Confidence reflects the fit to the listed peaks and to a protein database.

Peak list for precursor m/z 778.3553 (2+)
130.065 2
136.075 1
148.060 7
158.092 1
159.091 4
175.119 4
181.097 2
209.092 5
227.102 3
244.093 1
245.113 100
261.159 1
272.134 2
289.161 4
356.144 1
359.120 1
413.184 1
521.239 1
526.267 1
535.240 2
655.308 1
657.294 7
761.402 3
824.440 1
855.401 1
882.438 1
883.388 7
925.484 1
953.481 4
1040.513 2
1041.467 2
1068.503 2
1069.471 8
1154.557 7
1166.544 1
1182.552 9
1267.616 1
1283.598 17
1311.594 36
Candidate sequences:
- AGDDAARPEWLEPE: confident, 99%
Modified residues: none
Molecular formula: C67H98N18O25
Theoretical neutral mass: 1554.6951 Da
Intensity explained: 83%
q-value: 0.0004
Observed mass: 1554.696 Da
Order taken from the database: A1-D3, A5-R7, P8-E9
Fragment annotation:
y1	148.060
immonium W	159.091
y2-H2O	227.102
b3	244.093
y2	245.113
y3-H2O	356.144
b4	359.120
internal PEW	413.184
internal PEWL	526.267
b10^2	535.240
y5-H2O	655.308
b7	657.294
b9	883.388
a10	1041.467
b10	1069.471
a11	1154.557
b11	1182.552
a12	1283.598
b12	1311.594

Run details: The digesting enzyme was trypsin. Note that the data were acquired on Q Exactive with HCD fragmentation.